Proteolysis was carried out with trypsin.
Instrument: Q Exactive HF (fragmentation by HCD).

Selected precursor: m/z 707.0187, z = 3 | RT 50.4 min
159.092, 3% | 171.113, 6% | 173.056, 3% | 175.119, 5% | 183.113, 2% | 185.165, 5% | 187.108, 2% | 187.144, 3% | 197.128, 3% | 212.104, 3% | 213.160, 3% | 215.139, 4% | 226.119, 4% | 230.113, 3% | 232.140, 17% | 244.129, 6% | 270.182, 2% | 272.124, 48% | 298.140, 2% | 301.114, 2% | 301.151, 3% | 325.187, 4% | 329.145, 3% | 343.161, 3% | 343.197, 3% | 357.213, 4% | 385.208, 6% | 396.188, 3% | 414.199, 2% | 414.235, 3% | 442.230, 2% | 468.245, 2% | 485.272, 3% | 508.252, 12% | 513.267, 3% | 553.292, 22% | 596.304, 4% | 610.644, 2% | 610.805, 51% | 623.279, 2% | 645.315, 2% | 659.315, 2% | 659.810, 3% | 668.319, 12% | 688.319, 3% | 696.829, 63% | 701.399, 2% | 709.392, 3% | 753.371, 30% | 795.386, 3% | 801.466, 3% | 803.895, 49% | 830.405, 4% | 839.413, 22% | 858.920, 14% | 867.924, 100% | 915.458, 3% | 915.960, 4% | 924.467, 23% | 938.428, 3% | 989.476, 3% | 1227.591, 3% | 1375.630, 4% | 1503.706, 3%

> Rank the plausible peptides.
GDVLGATLGN(+0.98)DVNLRDFEGR
P(correct): 99%

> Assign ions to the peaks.
y1 = 175.119, y2 = 232.140, y4 = 508.252, y5 = 623.279, y9 2+ = 553.292, y10 2+ = 610.805, y11 2+ = 668.319, y12 2+ = 696.829, y13 2+ = 753.371, y14 2+ = 803.895, y15 2+ = 839.413, y16 2+ = 867.924, y17 2+ = 924.467, b2 = 173.056, b3 = 272.124, b4 = 385.208, b5 = 442.230, b6 = 513.267, b13 = 1227.591, y8-NH3 = 989.476, y11-H2O 2+ = 659.315, y11-NH3 2+ = 659.810, y12-NH3 = 1375.630, y12-NH3 2+ = 688.319, y14-NH3 2+ = 795.386, y15-H2O 2+ = 830.405, y16-H2O 2+ = 858.920, y17-H2O 2+ = 915.458, y17-NH3 2+ = 915.960, b7-H2O = 596.304, b8-H2O = 709.392, a3 = 244.129, a4 = 357.213, a5 = 414.235, a6 = 485.272, int. LG = 171.113, int. VL-CO = 185.165, int. TL-CO = 187.144, int. TL-H2O = 197.128, int. GAT-H2O = 212.104, int. VL = 213.160, int. TL = 215.139, int. GAT = 230.113, int. VLG = 270.182, int. DVN = 329.145, int. LGAT = 343.197

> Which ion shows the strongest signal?
The peak at m/z 867.924 is assigned to y16 2+, which represents the last 16 residues (GATLGNDVNLRDFEGR), charge 2+.

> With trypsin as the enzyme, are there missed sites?
1 (after R15).